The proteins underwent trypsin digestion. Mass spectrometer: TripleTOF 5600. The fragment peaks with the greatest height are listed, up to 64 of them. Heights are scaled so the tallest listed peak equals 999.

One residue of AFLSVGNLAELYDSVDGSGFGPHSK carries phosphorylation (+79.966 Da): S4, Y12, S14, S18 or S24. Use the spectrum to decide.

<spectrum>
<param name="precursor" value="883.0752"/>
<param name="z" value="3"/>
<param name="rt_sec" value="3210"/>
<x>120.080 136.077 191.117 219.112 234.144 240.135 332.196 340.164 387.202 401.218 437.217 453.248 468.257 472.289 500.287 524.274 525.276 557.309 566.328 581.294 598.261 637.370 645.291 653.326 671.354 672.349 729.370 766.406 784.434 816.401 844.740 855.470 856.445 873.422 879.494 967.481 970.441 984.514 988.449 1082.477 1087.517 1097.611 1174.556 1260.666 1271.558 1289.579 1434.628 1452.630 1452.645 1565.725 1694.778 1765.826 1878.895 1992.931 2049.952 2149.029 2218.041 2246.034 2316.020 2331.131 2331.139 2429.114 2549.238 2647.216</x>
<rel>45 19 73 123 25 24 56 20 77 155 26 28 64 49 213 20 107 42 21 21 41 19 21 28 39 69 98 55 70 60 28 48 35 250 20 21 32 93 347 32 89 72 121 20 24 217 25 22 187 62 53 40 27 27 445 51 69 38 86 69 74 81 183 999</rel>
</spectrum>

AFLS(+79.97)VGNLAELYDSVDGSGFGPHSK, modified at S4. The site that agrees with y14 at 1452.645, y15 at 1565.725 and y20 at 2049.952 is S4 and not Y12. Judged by y13 at 1289.579, y14 at 1452.645 and y20 at 2049.952, the fit is to S4 and not to S14. Looking at y9 at 873.422, y10 at 988.449 and y20 at 2049.952, the match is with S4, not with S18.

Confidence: 99%
Peak labels: 234.144 = y2; 468.257 = y4; 525.276 = y5; 672.349 = y6; 729.370 = y7; 816.401 = y8; 873.422 = y9; 437.217 = y9++; 988.449 = y10; 1087.517 = y11; 1174.556 = y12; 1289.579 = y13; 645.291 = y13++; 1452.645 = y14; 1565.725 = y15; 1694.778 = y16; 1765.826 = y17; 1878.895 = y18; 1992.931 = y19; 2049.952 = y20; 2149.029 = y21; 2316.020 = y22; 2429.114 = y23; 219.112 = b2; 332.196 = b3; 598.261 = b5; 1082.477 = b10; 970.441 = y10-H2O; 1271.558 = y13-H2O; 1434.628 = y14-H2O; 2218.041 = y22-H3PO4; 2331.131 = y23-H3PO4; 401.218 = b4-H3PO4; 500.287 = b5-H3PO4; 557.309 = b6-H3PO4; 671.354 = b7-H3PO4; 784.434 = b8-H3PO4; 855.470 = b9-H3PO4; 984.514 = b10-H3PO4; 1097.611 = b11-H3PO4; 1260.666 = b12-H3PO4; 191.117 = a2; 2647.216 = parent; 120.080 = imm(F); 136.077 = imm(Y)